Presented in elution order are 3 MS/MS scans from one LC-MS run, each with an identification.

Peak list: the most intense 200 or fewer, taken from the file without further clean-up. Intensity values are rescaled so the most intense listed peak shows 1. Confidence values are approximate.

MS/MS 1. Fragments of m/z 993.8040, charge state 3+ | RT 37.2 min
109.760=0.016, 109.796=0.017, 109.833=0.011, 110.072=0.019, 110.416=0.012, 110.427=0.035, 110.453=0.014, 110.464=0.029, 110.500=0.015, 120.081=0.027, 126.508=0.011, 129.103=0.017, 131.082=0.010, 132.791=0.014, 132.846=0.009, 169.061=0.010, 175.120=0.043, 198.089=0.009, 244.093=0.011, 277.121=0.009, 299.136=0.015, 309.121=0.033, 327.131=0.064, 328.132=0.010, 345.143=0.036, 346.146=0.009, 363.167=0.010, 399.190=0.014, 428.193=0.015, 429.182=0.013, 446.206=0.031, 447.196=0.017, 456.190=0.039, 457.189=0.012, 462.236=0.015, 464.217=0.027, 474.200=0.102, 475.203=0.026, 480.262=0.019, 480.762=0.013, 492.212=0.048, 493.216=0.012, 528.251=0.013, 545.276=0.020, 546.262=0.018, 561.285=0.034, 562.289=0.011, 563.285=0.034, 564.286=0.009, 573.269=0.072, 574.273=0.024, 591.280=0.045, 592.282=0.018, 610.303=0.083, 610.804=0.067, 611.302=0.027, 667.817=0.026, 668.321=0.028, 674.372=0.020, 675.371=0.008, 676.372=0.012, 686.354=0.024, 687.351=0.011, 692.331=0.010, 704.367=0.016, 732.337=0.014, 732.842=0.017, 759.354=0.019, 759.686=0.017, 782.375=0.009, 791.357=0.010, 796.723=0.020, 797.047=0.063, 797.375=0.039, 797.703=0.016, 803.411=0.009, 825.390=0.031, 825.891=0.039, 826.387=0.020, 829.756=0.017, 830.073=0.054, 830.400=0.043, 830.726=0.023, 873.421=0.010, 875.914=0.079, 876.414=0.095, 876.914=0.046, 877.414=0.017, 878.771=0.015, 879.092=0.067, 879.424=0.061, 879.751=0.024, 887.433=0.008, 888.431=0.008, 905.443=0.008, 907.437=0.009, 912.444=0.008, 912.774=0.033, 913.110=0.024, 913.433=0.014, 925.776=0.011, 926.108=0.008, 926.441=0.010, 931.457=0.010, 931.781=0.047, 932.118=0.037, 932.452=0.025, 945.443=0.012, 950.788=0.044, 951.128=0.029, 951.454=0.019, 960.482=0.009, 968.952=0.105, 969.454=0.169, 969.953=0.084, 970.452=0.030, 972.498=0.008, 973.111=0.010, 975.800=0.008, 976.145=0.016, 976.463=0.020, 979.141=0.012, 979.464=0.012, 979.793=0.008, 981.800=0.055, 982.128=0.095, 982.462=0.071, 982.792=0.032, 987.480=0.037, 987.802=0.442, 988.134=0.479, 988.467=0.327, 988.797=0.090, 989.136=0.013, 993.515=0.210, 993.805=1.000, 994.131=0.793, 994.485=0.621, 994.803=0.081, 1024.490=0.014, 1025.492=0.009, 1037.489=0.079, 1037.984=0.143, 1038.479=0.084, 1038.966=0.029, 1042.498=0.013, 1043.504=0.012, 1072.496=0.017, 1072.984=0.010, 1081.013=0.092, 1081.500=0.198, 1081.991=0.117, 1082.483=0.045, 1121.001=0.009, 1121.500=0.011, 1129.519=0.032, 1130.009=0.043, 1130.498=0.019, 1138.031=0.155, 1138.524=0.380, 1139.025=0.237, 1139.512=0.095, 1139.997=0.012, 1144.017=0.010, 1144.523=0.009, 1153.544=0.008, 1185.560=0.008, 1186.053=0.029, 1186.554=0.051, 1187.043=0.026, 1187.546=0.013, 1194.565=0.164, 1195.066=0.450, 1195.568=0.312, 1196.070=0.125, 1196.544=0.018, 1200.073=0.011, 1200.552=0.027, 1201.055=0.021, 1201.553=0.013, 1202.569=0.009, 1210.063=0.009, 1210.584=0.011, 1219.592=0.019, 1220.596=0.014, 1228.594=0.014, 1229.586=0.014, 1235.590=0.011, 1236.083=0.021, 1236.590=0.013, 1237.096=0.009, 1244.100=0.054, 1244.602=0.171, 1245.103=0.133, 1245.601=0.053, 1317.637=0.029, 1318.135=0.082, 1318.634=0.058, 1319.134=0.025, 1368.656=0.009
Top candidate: EGGTFVLNSHWTSVEDMERELPASMR isolated at M+1
ID confidence: 99%
Monoisotopic mass: 2977.3698 Da; Observed mass: 2978.390 Da (M+1 peak)
Peak identities: 110.07 = Imm-H, 120.08 = Imm-F, 169.06 = b_2-H2O, 175.12 = y_1, 244.09 = b_3, 327.13 = b_4-H2O, 328.13 = b_4-H2O 13C, 345.14 = b_4, 346.15 = b_4 13C, 363.17 = GGTF internal, 464.22 = a_5, 474.20 = b_5-H2O, 475.20 = b_5-H2O 13C, 480.26 = y_8++, 480.76 = y_8++ 13C, 492.21 = b_5, 493.22 = b_5 13C, 561.29 = y_5, 562.29 = y_5 13C, 563.29 = a_6, 564.29 = a_6 13C, 573.27 = b_6-H2O, 574.27 = b_6-H2O 13C, 591.28 = b_6, 592.28 = b_6 13C, 610.30 = y_10++, 610.80 = y_10++ 13C, 611.30 = y_10++ 13C2, 667.82 = y_11++, 668.32 = y_11++ 13C, 674.37 = y_6, 675.37 = y_6 13C, 676.37 = a_7, 686.35 = b_7-H2O, 704.37 = b_7, 732.34 = y_12++, 732.84 = y_12++ 13C, 803.41 = y_7, 825.39 = y_14++, 825.89 = y_14++ 13C, 826.39 = y_14++ 13C2, 875.91 = y_15++, 876.41 = y_15++ 13C, 876.91 = y_15++ 13C2, 877.41 = y_15++ 13C3, 887.43 = b_9-H2O, 888.43 = b_9-H2O 13C, 905.44 = b_9, 912.44 = y_23+++, 912.77 = y_23+++ 13C, 913.11 = y_23+++ 13C2, 968.95 = y_16++, 969.45 = y_16++ 13C, 969.95 = y_16++ 13C2, 970.45 = y_16++ 13C3, 987.48 = precursor-H2O+++, 987.80 = precursor-NH3+++, 988.13 = precursor-NH3+++ 13C, 988.47 = precursor-NH3+++ 13C2, 988.80 = precursor-NH3+++ 13C3, 1024.49 = b_10-H2O, 1025.49 = b_10-H2O 13C, 1037.49 = y_17++, 1037.98 = y_17++ 13C, 1038.48 = y_17++ 13C2, 1042.50 = b_10, 1043.50 = b_10 13C, 1072.50 = y_18-NH3++, 1081.01 = y_18++, 1129.52 = y_19-NH3++, 1138.03 = y_19++, 1138.52 = y_19++ 13C, 1139.03 = y_19++ 13C2, 1144.02 = b_20-H2O++, 1144.52 = b_20-H2O++ 13C, 1185.56 = y_20-H2O++, 1186.05 = y_20-NH3++, 1186.55 = y_20-NH3++ 13C, 1194.57 = y_20++, 1195.07 = y_20++ 13C, 1195.57 = y_20++ 13C2, 1196.07 = y_20++ 13C3, 1200.55 = b_21-H2O++, 1201.06 = b_21-H2O++ 13C, 1201.55 = b_21-H2O++ 13C2, 1210.58 = b_11-H2O, 1219.59 = y_10, 1220.60 = y_10 13C, 1228.59 = b_11, 1235.59 = y_21-NH3++, 1236.08 = y_21-NH3++ 13C, 1236.59 = y_21-NH3++ 13C2, 1237.10 = y_21-NH3++ 13C3, 1244.10 = y_21++, 1244.60 = y_21++ 13C, 1245.10 = y_21++ 13C2, 1245.60 = y_21++ 13C3, 1317.64 = y_22++, 1318.14 = y_22++ 13C, 1318.63 = y_22++ 13C2, 1319.13 = y_22++ 13C3

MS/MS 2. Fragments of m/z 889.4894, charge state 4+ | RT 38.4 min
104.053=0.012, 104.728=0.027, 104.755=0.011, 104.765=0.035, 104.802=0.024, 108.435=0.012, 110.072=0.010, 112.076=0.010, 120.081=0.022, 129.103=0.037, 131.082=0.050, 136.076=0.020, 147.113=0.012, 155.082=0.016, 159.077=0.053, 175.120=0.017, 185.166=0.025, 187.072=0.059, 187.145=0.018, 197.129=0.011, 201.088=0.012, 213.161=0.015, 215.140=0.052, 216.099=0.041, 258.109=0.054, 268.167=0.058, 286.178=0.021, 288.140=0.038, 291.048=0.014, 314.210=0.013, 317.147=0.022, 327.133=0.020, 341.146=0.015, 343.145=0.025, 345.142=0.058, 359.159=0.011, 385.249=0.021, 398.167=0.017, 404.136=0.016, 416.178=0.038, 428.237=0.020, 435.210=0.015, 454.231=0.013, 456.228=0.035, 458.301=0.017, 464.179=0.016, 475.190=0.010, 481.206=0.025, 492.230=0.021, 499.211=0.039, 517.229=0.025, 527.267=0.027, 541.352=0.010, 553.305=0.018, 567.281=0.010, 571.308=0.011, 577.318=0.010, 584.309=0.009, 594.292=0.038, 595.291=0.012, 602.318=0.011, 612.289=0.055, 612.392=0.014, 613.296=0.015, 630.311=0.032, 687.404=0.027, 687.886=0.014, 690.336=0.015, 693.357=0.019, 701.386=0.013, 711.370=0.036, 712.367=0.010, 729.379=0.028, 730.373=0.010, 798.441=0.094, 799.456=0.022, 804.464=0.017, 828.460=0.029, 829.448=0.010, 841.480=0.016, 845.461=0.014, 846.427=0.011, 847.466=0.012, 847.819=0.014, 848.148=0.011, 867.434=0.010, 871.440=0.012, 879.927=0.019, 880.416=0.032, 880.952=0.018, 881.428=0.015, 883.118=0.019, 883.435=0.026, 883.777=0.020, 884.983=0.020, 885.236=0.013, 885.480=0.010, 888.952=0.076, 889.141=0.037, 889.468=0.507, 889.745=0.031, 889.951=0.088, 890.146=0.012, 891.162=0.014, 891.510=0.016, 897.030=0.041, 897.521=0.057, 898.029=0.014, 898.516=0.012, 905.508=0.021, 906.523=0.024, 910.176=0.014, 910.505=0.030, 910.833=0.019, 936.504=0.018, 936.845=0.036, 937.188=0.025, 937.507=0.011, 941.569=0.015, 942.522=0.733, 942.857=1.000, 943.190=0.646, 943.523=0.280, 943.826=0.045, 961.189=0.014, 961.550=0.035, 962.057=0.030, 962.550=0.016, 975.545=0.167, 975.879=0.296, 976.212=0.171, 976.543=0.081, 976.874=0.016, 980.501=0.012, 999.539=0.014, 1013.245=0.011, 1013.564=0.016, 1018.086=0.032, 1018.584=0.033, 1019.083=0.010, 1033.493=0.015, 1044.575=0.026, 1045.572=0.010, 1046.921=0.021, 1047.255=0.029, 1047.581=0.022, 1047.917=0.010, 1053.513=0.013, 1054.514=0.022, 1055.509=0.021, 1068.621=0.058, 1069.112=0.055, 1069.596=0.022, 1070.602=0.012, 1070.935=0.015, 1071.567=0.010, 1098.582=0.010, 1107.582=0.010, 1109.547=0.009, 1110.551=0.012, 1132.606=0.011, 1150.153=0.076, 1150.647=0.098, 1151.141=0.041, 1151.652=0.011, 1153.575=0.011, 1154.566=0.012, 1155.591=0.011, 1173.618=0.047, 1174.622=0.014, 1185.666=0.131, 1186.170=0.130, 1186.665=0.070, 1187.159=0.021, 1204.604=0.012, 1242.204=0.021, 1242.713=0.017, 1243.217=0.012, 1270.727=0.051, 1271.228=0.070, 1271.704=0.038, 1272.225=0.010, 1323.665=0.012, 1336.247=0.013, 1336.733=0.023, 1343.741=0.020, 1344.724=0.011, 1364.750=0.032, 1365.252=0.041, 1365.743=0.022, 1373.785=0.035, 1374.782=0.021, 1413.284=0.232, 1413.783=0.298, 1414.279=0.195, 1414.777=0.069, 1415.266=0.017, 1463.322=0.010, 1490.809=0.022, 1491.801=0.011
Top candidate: SAGEATLVPGMGIAYTLEGKRPGGSLVISEAGLPVR isolated at M+1
ID confidence: 99%
Monoisotopic mass: 3552.8974 Da; Observed mass: 3553.928 Da (M+1 peak)
Peak identities: 104.05 = Imm-M, 131.08 = a_2, 136.08 = Imm-Y, 155.08 = PG internal, 159.08 = b_2, 175.12 = y_1, 185.17 = LV-CO internal, 187.07 = GE internal, 187.15 = TL-CO internal, 197.13 = VP internal, 201.09 = EA internal, 213.16 = LV internal, 215.14 = TL internal, 216.10 = b_3, 258.11 = AGE internal, 268.17 = GLP internal, 286.18 = ATL internal, 314.21 = TLV internal, 317.15 = a_4, 327.13 = b_4-H2O, 343.15 = PGMG internal, 345.14 = b_4, 359.16 = GEAT internal, 385.25 = ATLV internal, 398.17 = b_5-H2O, 416.18 = b_5, 456.23 = PGMGI internal, 499.21 = b_6-H2O, 517.23 = b_6, 527.27 = PGMGIA internal, 541.35 = y_5, 602.32 = a_7, 612.39 = y_6, 630.31 = b_7, 701.39 = a_8, 711.37 = b_8-H2O, 712.37 = b_8-H2O 13C, 729.38 = b_8, 804.46 = y_16++, 828.46 = y_8, 884.98 = precursor-NH3++++, 885.24 = precursor-NH3++++ 13C, 885.48 = precursor-NH3++++ 13C2, 891.16 = y_26+++, 897.03 = y_18++, 910.18 = y_27+++, 910.51 = y_27+++ 13C, 910.83 = y_27+++ 13C2, 942.52 = y_28+++, 942.86 = y_28+++ 13C, 943.19 = y_28+++ 13C2, 943.52 = y_28+++ 13C3, 961.55 = y_19++, 962.06 = y_19++ 13C, 962.55 = y_19++ 13C2, 975.55 = y_29+++, 975.88 = y_29+++ 13C, 976.21 = y_29+++ 13C2, 976.54 = y_29+++ 13C3, 1013.25 = y_30+++, 1018.09 = y_20++, 1018.58 = y_20++ 13C, 1019.08 = y_20++ 13C2, 1046.92 = y_31+++, 1047.26 = y_31+++ 13C, 1047.58 = y_31+++ 13C2, 1047.92 = y_31+++ 13C3, 1053.51 = b_12-H2O, 1054.51 = b_12-H2O 13C, 1055.51 = b_12-H2O 13C2, 1068.62 = y_21++, 1132.61 = y_34+++, 1150.15 = y_22++, 1150.65 = y_22++ 13C, 1151.14 = y_22++ 13C2, 1151.65 = y_22++ 13C3, 1185.67 = y_23++, 1186.17 = y_23++ 13C, 1186.67 = y_23++ 13C2, 1187.16 = y_23++ 13C3, 1242.20 = y_24++, 1242.71 = y_24++ 13C, 1243.22 = y_24++ 13C2, 1270.73 = y_25++, 1271.23 = y_25++ 13C, 1336.25 = y_26++, 1364.75 = y_27++, 1365.25 = y_27++ 13C, 1365.74 = y_27++ 13C2, 1413.28 = y_28++, 1413.78 = y_28++ 13C, 1414.28 = y_28++ 13C2, 1414.78 = y_28++ 13C3

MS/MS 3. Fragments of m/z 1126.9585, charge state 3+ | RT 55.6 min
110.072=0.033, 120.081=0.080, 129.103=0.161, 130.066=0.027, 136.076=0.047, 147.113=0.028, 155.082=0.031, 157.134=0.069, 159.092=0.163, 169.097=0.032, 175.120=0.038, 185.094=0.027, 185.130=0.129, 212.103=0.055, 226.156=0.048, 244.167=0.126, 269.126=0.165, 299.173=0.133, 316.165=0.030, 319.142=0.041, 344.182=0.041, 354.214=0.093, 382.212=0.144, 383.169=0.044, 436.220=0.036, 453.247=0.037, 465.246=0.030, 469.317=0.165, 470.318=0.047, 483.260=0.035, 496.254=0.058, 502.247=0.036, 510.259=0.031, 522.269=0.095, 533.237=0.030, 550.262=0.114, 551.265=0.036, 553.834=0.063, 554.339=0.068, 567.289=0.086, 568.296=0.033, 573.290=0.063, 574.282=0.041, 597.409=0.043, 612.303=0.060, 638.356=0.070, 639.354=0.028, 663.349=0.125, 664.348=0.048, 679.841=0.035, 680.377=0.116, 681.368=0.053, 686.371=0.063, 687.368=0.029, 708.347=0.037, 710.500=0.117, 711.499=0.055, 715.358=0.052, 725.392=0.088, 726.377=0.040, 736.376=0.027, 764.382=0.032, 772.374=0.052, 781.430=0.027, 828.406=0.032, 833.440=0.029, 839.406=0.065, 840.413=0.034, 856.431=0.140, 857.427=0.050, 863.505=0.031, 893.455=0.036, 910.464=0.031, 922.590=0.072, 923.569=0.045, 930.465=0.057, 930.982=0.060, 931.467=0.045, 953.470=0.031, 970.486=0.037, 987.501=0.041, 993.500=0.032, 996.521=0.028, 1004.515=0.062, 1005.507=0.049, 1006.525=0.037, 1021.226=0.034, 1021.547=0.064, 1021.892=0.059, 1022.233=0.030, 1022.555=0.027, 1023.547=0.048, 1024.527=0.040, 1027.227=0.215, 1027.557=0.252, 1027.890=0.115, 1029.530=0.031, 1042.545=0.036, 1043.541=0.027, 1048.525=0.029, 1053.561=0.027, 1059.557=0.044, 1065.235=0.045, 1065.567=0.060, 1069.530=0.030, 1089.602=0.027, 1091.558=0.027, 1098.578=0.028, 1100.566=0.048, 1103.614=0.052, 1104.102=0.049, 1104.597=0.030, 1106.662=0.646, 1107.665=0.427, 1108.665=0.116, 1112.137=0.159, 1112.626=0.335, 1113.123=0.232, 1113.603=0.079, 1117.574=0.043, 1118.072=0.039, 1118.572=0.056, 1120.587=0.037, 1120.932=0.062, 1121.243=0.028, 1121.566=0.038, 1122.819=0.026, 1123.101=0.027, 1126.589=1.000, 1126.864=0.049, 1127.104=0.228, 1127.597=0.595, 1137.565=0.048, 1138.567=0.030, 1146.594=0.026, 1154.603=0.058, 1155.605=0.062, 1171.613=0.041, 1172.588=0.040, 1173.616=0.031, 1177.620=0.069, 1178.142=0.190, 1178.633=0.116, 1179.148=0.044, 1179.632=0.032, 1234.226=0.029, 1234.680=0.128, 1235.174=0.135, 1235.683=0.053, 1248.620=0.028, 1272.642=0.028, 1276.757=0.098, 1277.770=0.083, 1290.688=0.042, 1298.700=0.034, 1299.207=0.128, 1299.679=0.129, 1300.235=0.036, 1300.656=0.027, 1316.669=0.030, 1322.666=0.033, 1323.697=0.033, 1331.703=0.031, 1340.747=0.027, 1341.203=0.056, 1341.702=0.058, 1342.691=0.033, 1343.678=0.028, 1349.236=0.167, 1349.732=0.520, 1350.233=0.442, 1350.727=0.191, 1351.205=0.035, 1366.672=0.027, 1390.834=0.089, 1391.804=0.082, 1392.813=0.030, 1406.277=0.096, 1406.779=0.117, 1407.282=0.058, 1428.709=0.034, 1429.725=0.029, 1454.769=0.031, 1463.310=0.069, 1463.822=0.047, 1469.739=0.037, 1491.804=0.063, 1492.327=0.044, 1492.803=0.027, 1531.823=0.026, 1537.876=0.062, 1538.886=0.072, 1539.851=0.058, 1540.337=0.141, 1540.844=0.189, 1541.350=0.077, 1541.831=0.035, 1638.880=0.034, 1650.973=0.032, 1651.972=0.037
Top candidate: LANPGNITELMPAFWALFN(+0.98)GLPSPDLKPKPK isolated at M+1
ID confidence: 90%
Monoisotopic mass: 3376.7894 Da; Observed mass: 3377.854 Da (M+1 peak)
Peak identities: 120.08 = Imm-F, 129.10 = y_1-H2O, 147.11 = y_1, 155.08 = PG internal, 157.13 = a_2, 159.09 = Imm-W, 169.10 = PA internal, 185.09 = PS internal, 185.13 = b_2, 212.10 = NP internal, 226.16 = y_2-H2O, 244.17 = y_2, 269.13 = NPG internal, 299.17 = b_3, 316.17 = PAF internal, 344.18 = ITE internal, 382.21 = PGNI internal, 383.17 = NPGN internal, 436.22 = b_5-NH3, 453.25 = b_5, 469.32 = y_4, 470.32 = y_4 13C, 483.26 = PGNIT internal, 502.25 = PAFW internal, 510.26 = PSPDL internal, 550.26 = b_6-NH3, 551.27 = b_6-NH3 13C, 553.83 = y_10++, 554.34 = y_10++ 13C, 567.29 = b_6, 568.30 = b_6 13C, 573.29 = PAFWA internal, 597.41 = y_5, 612.30 = PGNITE internal, 638.36 = PSPDLK internal, 639.35 = PSPDLK internal 13C, 663.35 = b_7-NH3, 664.35 = b_7-NH3 13C, 680.38 = b_7, 686.37 = PAFWAL internal, 687.37 = PAFWAL internal 13C, 710.50 = y_6, 711.50 = y_6 13C, 781.43 = b_8, 893.46 = b_9-NH3, 910.46 = b_9, 922.59 = y_8, 1006.53 = b_10-NH3, 1023.55 = b_10, 1027.23 = y_28+++, 1027.56 = y_28+++ 13C, 1027.89 = y_28+++ 13C2, 1065.24 = y_29+++, 1065.57 = y_29+++ 13C, 1103.61 = y_20-H2O++, 1104.10 = y_20-NH3++, 1104.60 = y_20-NH3++ 13C, 1106.66 = y_10, 1107.67 = y_10 13C, 1108.67 = y_10 13C2, 1112.63 = y_20++, 1113.12 = y_20++ 13C, 1120.59 = precursor-H2O+++, 1137.57 = b_11-NH3, 1138.57 = b_11-NH3 13C, 1154.60 = b_11, 1155.61 = b_11 13C, 1178.14 = y_21++, 1234.68 = y_22++, 1235.17 = y_22++ 13C, 1235.68 = y_22++ 13C2, 1276.76 = y_12, 1277.77 = y_12 13C, 1290.69 = y_23-NH3++, 1299.21 = y_23++, 1322.67 = b_13, 1340.75 = y_24-H2O++, 1341.20 = y_24-NH3++, 1341.70 = y_24-NH3++ 13C, 1349.73 = y_24++, 1350.23 = y_24++ 13C, 1350.73 = y_24++ 13C2, 1391.80 = y_13, 1392.81 = y_13 13C, 1406.28 = y_25++, 1406.78 = y_25++ 13C, 1407.28 = y_25++ 13C2, 1454.77 = y_26-NH3++, 1463.31 = y_26++, 1463.82 = y_26++ 13C, 1469.74 = b_14, 1491.80 = y_27++, 1531.82 = y_28-NH3++, 1538.89 = y_14, 1540.34 = y_28++, 1540.84 = y_28++ 13C, 1541.35 = y_28++ 13C2, 1651.97 = y_15

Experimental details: The study covers Nitratidesulfovibrio vulgaris str. Hildenborough and Methanococcus maripaludis S2. For digestion, trypsin was used. Mass spectrometer Orbitrap Exploris 480, fragmentation HCD.